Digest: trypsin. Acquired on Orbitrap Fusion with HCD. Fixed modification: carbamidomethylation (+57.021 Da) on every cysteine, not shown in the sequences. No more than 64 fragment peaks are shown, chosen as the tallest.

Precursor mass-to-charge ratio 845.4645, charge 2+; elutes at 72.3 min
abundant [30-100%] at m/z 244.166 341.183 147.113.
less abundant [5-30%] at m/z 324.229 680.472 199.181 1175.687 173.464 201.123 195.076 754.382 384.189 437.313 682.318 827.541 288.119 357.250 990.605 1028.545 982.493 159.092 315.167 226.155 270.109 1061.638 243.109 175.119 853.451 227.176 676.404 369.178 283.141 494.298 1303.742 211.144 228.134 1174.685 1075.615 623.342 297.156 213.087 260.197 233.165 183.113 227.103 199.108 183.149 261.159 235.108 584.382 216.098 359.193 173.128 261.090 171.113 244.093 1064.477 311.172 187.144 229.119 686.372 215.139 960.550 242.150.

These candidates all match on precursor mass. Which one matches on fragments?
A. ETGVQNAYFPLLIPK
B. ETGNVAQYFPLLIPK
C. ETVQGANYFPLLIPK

The answer is A. Per candidate, the matched b and y ions number 10 for A, 7 for B and 7 for C.

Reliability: 99%
Interpreted peaks: y1 = 147.113 | b2-H2O = 213.087 | y2-H2O = 226.155 | y2 = 244.166 | b3-H2O = 270.109 | b3 = 288.119 | int. PLL = 324.229 | y3 = 357.250 | b4-H2O = 369.178 | int. PLLI = 437.313 | y6 = 680.472 | b7-H2O = 682.318 | y7 = 827.541 | y8 = 990.605 | y9 = 1061.638 | y10 = 1175.687 | y11 = 1303.742